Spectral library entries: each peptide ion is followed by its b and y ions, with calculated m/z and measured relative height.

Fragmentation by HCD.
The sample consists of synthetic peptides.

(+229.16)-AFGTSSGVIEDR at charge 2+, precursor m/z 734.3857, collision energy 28
175.119; 999 (y(1)+) | 290.146; 629 (y(2)+)
1293.652; 470 (b(11)+) | 301.207; 430 (b(1)+)
1178.625; 330 (b(10)+) | 1167.564; 290 (y(11)+)
936.499; 280 (b(8)+) | 448.276; 230 (b(2)+)
1020.496; 230 (y(10)+) | 1049.583; 170 (b(9)+)
837.430; 160 (b(7)+) | 606.345; 90 (b(4)+)
505.297; 70 (b(3)+) | 693.377; 60 (b(5)+)
780.409; 60 (b(6)+) | 862.427; 60 (y(8)+)
532.273; 40 (y(4)+) | 688.362; 40 (y(6)+)

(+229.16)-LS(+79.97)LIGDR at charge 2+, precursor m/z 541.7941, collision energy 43
343.254; 999 (b(1)+) | 175.119; 659 (y(1)+)
347.167; 80 (y(3)+) | 573.336; 50 (y(5)+)
460.251; 40 (y(4)+) | 290.146; 20 (y(2)+)

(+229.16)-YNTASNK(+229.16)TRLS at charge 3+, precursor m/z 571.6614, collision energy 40
608.324; 999 (b(3)+) | 660.875; 962 (y(10)++)
507.276; 888 (b(2)+) | 619.351; 777 (b(7)++)
393.234; 740 (b(1)+) | 679.361; 592 (b(4)+)
669.875; 407 (b(8)++) | 603.854; 222 (y(9)++)
219.134; 185 (y(2)+) | 474.295; 185 (y(6)++)
747.925; 185 (b(9)++) | 766.393; 185 (b(5)+)
1034.616; 185 (y(7)+) | 106.050; 148 (y(1)+)
375.235; 148 (y(3)+) | 476.283; 148 (y(4)+)
517.811; 111 (y(7)++) | 553.330; 111 (y(8)++)
880.436; 111 (b(6)+) | 947.584; 111 (y(6)+)

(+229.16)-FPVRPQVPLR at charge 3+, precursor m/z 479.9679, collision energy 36
175.119; 999 (y(1)+) | 709.436; 839 (y(6)+)
377.239; 569 (b(1)+) | 531.333; 450 (y(9)++)
527.324; 400 (b(7)++) | 477.790; 380 (b(6)++)
632.392; 380 (b(9)++) | 575.850; 290 (b(8)++)
385.256; 260 (y(3)+) | 573.360; 210 (b(3)+)
484.324; 150 (y(4)+) | 365.234; 140 (b(4)++)
612.383; 130 (y(5)+) | 474.291; 100 (b(2)+)
288.203; 70 (y(2)+) | 355.221; 70 (y(6)++)
729.461; 30 (b(4)+)

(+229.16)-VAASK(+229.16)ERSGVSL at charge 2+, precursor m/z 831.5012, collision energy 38
329.239; 999 (b(1)+) | 1333.764; 779 (y(11)+)
400.276; 529 (b(2)+) | 618.357; 450 (y(6)+)
765.954; 450 (b(11)++) | 471.313; 290 (b(3)+)
600.877; 280 (b(7)++) | 722.438; 280 (b(10)++)
1262.727; 260 (y(10)+) | 1191.689; 220 (y(9)+)
672.904; 180 (b(9)++) | 1044.645; 160 (b(6)+)
667.385; 140 (y(11)++) | 747.400; 140 (y(7)+)
631.867; 90 (y(10)++) | 644.393; 90 (b(8)++)
522.826; 80 (b(6)++) | 558.345; 80 (b(4)+)
1104.657; 80 (y(8)+) | 596.348; 50 (y(9)++)
915.603; 50 (b(5)+) | 219.134; 40 (y(2)+)
552.832; 30 (y(8)++)

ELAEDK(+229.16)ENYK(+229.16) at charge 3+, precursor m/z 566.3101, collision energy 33
727.898; 999 (y(8)++) | 376.276; 709 (y(1)+)
539.339; 470 (y(2)+) | 692.380; 450 (y(7)++)
627.858; 390 (y(6)++) | 570.345; 270 (y(5)++)
653.382; 240 (y(3)+) | 243.134; 200 (b(2)+)
782.425; 120 (y(4)+) | 270.173; 60 (y(2)++)

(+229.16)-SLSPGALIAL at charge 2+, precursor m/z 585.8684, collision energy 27
855.514; 999 (b(7)+) | 742.430; 569 (b(6)+)
203.139; 140 (y(2)+) | 968.598; 140 (b(8)+)
517.318; 80 (b(3)+) | 671.393; 50 (b(5)+)
316.223; 40 (y(3)+) | 132.102; 30 (y(1)+)
430.286; 20 (b(2)+) | 557.366; 20 (y(6)+)
654.419; 20 (y(7)+) | 1039.635; 20 (b(9)+)

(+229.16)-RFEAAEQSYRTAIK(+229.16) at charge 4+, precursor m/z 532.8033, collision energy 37
376.276; 999 (y(1)+) | 598.353; 749 (y(8)++)
489.360; 609 (y(2)+) | 662.875; 579 (y(9)++)
531.282; 509 (b(7)++) | 574.799; 500 (b(8)++)
534.324; 490 (y(7)++) | 331.695; 470 (b(3)++)
698.393; 470 (y(10)++) | 661.445; 450 (y(4)+)
733.912; 450 (y(11)++) | 467.253; 430 (b(6)++)
560.397; 380 (y(3)+) | 489.923; 330 (b(10)+++)
402.732; 180 (b(5)++) | 193.639; 160 (b(1)++)
490.808; 140 (y(6)++) | 547.284; 140 (b(12)+++)
656.330; 140 (b(9)++) | 876.965; 140 (b(13)++)
367.213; 130 (b(4)++) | 798.433; 120 (y(12)++)
733.419; 110 (b(4)+) | 820.423; 110 (b(12)++)
871.967; 110 (y(13)++) | 933.499; 100 (b(6)+)
584.979; 80 (b(13)+++) | 523.605; 50 (b(11)+++)
804.457; 50 (b(5)+) | 1148.590; 40 (b(8)+)
245.184; 30 (y(2)++) | 267.173; 30 (b(2)++)
386.271; 30 (b(1)+) | 409.276; 30 (y(5)++)
442.252; 20 (y(9)+++)

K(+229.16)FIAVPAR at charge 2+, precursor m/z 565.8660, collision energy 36
689.455; 999 (b(4)+) | 175.119; 849 (y(1)+)
788.523; 829 (b(5)+) | 505.334; 410 (b(2)+)
618.418; 380 (b(3)+) | 343.209; 360 (y(3)+)
956.613; 240 (b(7)+) | 513.314; 120 (y(5)+)
626.398; 110 (y(6)+) | 345.231; 100 (b(4)++)
773.467; 60 (y(7)+) | 442.277; 50 (y(4)+)
885.576; 40 (b(6)+) | 246.156; 20 (y(2)+)

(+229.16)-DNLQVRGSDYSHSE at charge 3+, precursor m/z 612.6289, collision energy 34
732.868; 999 (b(11)++) | 607.820; 989 (b(9)++)
689.352; 310 (b(10)++) | 235.092; 180 (y(2)+)
372.151; 100 (y(3)+) | 345.197; 80 (b(1)+)
572.324; 80 (b(3)+) | 148.060; 70 (y(1)+)
459.240; 70 (b(2)+) | 478.280; 70 (b(6)++)
700.383; 70 (b(4)+) | 801.397; 60 (b(12)++)
622.247; 30 (y(5)+) | 441.167; 20 (y(8)++)
799.451; 20 (b(5)+) | 459.183; 10 (y(4)+)
550.307; 10 (b(8)++) | 881.327; 10 (y(8)+)

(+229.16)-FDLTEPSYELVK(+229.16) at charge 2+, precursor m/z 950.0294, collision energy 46
492.266; 999 (b(2)+) | 376.276; 250 (y(1)+)
605.350; 210 (b(3)+) | 377.239; 160 (b(1)+)
706.397; 130 (b(4)+) | 835.440; 130 (b(5)+)
475.344; 100 (y(2)+) | 588.428; 60 (y(3)+)
717.471; 20 (y(4)+) | 1019.525; 20 (b(7)+)
1064.619; 20 (y(7)+) | 880.534; 10 (y(5)+)
932.493; 10 (b(6)+)